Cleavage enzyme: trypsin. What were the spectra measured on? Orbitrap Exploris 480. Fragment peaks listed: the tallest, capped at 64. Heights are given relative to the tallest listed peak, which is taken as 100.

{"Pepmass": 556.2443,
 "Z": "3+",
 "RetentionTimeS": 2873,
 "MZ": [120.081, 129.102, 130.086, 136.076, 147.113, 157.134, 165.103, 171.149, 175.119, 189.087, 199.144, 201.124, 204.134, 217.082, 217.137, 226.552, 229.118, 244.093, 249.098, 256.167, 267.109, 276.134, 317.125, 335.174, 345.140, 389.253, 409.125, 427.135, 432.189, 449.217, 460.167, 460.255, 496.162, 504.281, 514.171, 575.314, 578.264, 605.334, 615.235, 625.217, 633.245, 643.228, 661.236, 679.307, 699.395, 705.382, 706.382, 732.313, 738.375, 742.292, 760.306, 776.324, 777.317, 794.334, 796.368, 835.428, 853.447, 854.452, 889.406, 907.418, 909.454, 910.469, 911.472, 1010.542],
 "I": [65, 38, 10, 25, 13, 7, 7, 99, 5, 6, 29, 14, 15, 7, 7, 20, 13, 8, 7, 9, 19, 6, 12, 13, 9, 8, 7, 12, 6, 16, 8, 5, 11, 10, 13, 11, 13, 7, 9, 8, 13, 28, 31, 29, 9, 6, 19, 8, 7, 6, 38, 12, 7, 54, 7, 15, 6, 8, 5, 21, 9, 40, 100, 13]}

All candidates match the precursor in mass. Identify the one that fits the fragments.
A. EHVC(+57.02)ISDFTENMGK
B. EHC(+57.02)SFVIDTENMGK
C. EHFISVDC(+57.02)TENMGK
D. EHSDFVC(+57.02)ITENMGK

Selected: B, EHC(+57.02)SFVIDTENMGK. The matched b and y ions number 8 for A, 13 for B, 8 for C and 8 for D.

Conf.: 99%
Ions assigned: 120.081 F immonium | 794.334 y7 | 760.306 b6 | 129.102 y1-H2O | 661.236 b5 | 679.307 y6 | 643.228 b5-H2O | 907.418 y8 | 267.109 b2 | 449.217 y4 | 204.134 y2 | 201.124 ID-CO internal | 514.171 b4 | 578.264 y5 | 633.245 a5 | 229.118 ID internal | 147.113 y1 | 335.174 y3 | 776.324 y7-H2O | 427.135 b3 | 496.162 b4-H2O | 130.086 y1-NH3 | 345.140 TEN internal | 732.313 a6 | 460.167 DTEN internal | 244.093 EN internal | 249.098 b2-H2O | 217.082 DT internal | 409.125 b3-H2O | 189.087 DT-CO internal | 432.189 y4-NH3 | 742.292 b6-H2O | 889.406 y8-H2O